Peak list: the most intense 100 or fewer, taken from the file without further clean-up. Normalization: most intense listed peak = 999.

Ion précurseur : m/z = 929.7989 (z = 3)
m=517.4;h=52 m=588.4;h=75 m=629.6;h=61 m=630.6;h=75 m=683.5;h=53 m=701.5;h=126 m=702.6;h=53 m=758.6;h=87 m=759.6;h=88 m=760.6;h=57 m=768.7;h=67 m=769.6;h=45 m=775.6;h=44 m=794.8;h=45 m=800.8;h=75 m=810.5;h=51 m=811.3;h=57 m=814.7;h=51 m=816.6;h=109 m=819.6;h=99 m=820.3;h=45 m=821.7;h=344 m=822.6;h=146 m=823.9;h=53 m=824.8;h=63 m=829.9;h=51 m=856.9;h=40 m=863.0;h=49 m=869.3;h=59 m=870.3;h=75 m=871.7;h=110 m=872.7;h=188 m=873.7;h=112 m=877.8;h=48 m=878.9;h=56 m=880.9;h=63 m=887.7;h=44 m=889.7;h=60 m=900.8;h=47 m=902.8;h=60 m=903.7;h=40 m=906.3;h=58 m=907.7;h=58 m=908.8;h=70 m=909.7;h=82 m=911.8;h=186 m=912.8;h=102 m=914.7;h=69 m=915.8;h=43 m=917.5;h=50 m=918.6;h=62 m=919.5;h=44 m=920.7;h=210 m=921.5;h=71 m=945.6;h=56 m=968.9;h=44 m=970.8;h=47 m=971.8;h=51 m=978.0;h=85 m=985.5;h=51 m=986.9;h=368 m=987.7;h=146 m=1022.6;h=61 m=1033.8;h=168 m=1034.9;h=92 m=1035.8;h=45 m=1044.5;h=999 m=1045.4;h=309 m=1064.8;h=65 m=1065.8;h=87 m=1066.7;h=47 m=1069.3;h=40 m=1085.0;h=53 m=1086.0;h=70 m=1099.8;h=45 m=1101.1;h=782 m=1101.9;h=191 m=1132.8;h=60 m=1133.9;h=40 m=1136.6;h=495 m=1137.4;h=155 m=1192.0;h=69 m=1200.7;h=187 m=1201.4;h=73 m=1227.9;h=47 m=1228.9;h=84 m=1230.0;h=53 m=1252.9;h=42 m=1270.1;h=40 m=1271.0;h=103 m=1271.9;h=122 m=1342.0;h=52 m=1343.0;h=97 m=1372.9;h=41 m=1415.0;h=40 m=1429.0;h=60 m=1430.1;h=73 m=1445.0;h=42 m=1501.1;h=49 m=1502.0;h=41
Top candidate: DSGEQALDEPVQEGSLVIVPANHPSAK (highly likely)
Modifications: none
Monoisotopic mass: 2786.3723 Da
Precursor mass error: +0.9 ppm
Explained intensity: 40%
Species: Selaginella moellendorffii
Measured neutral mass: 2786.375 Da
Peaks accounted for: {"517.4": "b5+", "588.4": "b6+", "683.5": "b7-H2O+", "701.5": "b7+", "702.6": "b7+ isotope", "816.6": "b8+", "819.6": "b16-H2O++", "821.7": "y8+", "822.6": "y8+ isotope", "920.7": "y9+", "921.5": "y9+ isotope", "945.6": "b9+", "986.9": "y19++", "1033.8": "y10+", "1034.9": "y10+ isotope", "1044.5": "y20++", "1101.1": "y21++", "1132.8": "y11+", "1133.9": "y11+ isotope", "1227.9": "y12-H2O+", "1228.9": "y12-NH3+", "1230.0": "y12-NH3+ isotope"}

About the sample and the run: Species: Selaginella moellendorffii. Conditions of this sample: run type: fraction series; material: green tissue; extract: native protein extract, size exclusion chromatography; fraction: SEC fraction 04. Protease: trypsin. Instrument | Orbitrap Fusion Lumos. Fragments were measured at unit resolution, so match them within 0.5 m/z.